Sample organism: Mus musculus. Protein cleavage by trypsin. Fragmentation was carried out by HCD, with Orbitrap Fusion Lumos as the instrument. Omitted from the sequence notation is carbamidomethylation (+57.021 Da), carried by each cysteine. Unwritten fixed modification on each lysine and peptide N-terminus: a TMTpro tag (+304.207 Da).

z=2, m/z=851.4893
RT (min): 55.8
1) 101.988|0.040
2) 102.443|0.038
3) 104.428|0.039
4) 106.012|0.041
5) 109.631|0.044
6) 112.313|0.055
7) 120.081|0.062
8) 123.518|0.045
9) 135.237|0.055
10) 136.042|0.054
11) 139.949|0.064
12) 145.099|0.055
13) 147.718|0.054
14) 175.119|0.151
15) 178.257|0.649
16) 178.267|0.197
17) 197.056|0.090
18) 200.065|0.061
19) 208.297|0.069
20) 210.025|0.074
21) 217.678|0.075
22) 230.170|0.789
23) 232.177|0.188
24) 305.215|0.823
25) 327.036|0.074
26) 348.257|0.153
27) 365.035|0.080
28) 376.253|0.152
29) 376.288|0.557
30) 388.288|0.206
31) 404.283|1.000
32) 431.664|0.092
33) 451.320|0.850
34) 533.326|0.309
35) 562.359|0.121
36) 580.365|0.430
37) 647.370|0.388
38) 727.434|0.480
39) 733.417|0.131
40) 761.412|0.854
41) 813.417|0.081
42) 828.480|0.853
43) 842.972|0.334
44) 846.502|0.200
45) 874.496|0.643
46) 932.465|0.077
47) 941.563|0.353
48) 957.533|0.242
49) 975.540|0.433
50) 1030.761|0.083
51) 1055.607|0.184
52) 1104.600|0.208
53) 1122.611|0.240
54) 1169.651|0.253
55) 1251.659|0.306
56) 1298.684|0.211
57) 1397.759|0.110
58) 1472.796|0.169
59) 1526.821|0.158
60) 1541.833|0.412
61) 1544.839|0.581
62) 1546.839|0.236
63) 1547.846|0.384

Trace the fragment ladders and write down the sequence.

Precursor neutral mass is 1700.964 Da (m/z 851.4893, charge state 2+).

y series, C-terminal end first, starting from the mass of water plus a proton (19.018):
y1 451.320: +432.302 = K(+304.21)
y2 580.365: +129.045 = E
y3 727.434: +147.069 = F
y4 828.480: +101.046 = T
y5 941.563: +113.083 = L/I
y6 1055.607: +114.044 = N
y7 1169.651: +114.044 = N
y8 1298.684: +129.033 = E
From the last y ion up to MH+: 403.29 = V with the terminal +304.21

b fragments, read from the N-terminus, starting with one proton (1.007):
b1 404.283: +403.276 = V with the terminal +304.21
b2 533.326: +129.043 = E
b3 647.370: +114.044 = N
b4 761.412: +114.042 = N
b5 874.496: +113.084 = L/I
b6 975.540: +101.044 = T
b7 1122.611: +147.071 = F
b8 1251.659: +129.048 = E
What remains between the final b ion and the whole peptide (MH+, less water)? 432.30 = K(+304.21)

Peptide matched to the spectrum: VENNLTFEK, computed mass 1700.959 Da. Telling L from I takes more than these masses.

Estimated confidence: 99%
Annotated peaks:
120.081  F immonium
305.215  intact tag
376.288  a(1)
404.283  b(1)
451.320  y(1)
533.326  b(2)
580.365  y(2)
647.370  b(3)
727.434  y(3)
733.417  a(4)
761.412  b(4)
828.480  y(4)
842.972  prec-NH3^2
846.502  a(5)
874.496  b(5)
941.563  y(5)
957.533  b(6)-H2O
975.540  b(6)
1055.607  y(6)
1104.600  b(7)-H2O
1122.611  b(7)
1169.651  y(7)
1251.659  b(8)
1298.684  y(8)